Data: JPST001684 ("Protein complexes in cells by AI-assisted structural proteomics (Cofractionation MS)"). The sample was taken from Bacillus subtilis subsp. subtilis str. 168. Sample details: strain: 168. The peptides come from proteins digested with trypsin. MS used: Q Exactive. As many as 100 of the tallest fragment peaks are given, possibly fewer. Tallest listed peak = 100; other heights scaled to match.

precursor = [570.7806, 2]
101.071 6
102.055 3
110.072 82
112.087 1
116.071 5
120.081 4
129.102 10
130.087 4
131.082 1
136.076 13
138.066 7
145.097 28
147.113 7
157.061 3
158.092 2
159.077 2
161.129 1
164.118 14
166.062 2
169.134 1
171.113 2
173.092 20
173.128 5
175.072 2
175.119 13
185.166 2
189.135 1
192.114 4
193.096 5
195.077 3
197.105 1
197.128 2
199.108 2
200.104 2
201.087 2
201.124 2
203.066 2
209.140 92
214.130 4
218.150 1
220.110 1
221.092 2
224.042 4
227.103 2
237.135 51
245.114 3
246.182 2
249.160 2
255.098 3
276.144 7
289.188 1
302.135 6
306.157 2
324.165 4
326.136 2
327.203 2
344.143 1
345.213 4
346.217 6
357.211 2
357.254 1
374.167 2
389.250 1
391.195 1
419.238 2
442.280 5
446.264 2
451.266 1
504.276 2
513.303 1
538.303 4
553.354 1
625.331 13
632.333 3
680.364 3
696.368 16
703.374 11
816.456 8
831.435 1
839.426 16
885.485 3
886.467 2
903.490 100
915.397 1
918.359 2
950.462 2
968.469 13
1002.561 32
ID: TAEE[Methyl]ASSYIR
Confidence in the match: good, 90%
Modifications: methylation on E4
Chemical formula: C48H77N13O19
Source protein: Lactate utilization protein B (lutB, O07021)
Location: 89-98
Measured neutral mass: 1139.547 Da
Order taken from the database: T1-A2, Y8-I9
Marked peaks:
| m/z | ion |
|---|---|
| 102.055 | immonium E |
| 112.087 | immonium R-NH3 |
| 136.076 | immonium Y |
| 145.097 | a2 |
| 158.092 | y1-NH3 |
| 173.092 | b2 |
| 175.119 | y1 |
| 302.135 | b3 |
| 326.136 | int. AEE[Methyl]-H2O |
| 344.143 | int. AEE[Methyl] |
| 451.266 | y3 |
| 538.303 | y4 |
| 625.331 | y5 |
| 696.368 | y6 |
| 839.426 | y7 |
| 950.462 | y8-H2O |
| 968.469 | y8 |